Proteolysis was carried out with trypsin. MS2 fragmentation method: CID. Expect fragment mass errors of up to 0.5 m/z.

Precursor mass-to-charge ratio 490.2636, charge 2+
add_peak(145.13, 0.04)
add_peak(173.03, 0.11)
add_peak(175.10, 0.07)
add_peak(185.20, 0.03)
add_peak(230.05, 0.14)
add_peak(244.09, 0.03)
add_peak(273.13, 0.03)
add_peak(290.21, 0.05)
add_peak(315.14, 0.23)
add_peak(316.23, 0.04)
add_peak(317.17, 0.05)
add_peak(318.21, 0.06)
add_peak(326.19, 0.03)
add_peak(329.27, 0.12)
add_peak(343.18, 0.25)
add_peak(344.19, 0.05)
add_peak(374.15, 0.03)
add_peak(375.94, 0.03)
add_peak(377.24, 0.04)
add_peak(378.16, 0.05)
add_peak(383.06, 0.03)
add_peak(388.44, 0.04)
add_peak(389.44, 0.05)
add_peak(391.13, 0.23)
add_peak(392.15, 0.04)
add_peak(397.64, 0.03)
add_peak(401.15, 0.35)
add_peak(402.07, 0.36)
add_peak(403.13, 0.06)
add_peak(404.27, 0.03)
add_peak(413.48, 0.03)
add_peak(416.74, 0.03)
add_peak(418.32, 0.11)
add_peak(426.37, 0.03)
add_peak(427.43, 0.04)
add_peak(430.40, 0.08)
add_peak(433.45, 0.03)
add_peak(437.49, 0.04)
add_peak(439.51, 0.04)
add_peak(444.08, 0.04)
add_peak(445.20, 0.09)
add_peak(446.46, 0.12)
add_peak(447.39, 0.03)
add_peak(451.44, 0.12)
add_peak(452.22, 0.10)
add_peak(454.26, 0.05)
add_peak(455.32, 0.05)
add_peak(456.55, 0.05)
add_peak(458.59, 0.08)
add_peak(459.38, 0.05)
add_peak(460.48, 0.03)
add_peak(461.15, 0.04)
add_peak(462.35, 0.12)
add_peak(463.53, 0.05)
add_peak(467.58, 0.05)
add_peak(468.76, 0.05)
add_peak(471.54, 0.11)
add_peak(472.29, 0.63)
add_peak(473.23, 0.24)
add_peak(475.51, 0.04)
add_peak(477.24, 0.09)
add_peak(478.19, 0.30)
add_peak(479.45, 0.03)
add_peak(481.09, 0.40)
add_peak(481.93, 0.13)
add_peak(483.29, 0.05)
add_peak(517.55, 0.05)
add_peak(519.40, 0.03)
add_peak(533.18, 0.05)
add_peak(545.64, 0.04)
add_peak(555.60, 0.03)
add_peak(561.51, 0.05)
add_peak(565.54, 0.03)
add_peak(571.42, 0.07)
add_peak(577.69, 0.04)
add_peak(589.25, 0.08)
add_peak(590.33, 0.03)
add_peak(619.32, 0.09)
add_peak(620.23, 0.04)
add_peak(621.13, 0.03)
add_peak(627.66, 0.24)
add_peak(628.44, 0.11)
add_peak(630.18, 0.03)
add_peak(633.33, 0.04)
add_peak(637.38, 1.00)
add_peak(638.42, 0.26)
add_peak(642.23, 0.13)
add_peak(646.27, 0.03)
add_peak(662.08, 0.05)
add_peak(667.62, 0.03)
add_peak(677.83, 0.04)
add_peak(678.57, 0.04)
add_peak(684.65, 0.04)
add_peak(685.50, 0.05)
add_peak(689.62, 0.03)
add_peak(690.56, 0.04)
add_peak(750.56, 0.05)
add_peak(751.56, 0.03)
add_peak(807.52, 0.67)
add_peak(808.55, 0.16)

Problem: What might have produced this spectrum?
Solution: TAGLFVTDR
Match confidence: near certain

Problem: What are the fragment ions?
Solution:
a2 145.13
b2 173.03
y1 175.10
b3 230.05
y2-NH3 273.13
y2 290.21
a4 315.14
b4 343.18
y3-NH3 374.15
y3 391.13
y3 M+1 392.15
p-H2O++ 481.09
b6 589.25
b6 M+1 590.33
y5-H2O 619.32
y5 637.38
y5 M+1 638.42
y7 807.52
y7 M+1 808.55

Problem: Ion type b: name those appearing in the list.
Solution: b2, b3, b4 and b6.

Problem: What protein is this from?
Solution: Dolichyl-phosphate-mannose-protein mannosyltransferase (SAMN02745229_01367, A0A1M5XWJ8, Butyrivibrio fibrisolvens), residues 49 to 57.

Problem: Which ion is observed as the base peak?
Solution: The peak at m/z 637.38 is y5: the last 5 residues (FVTDR), charge 1+.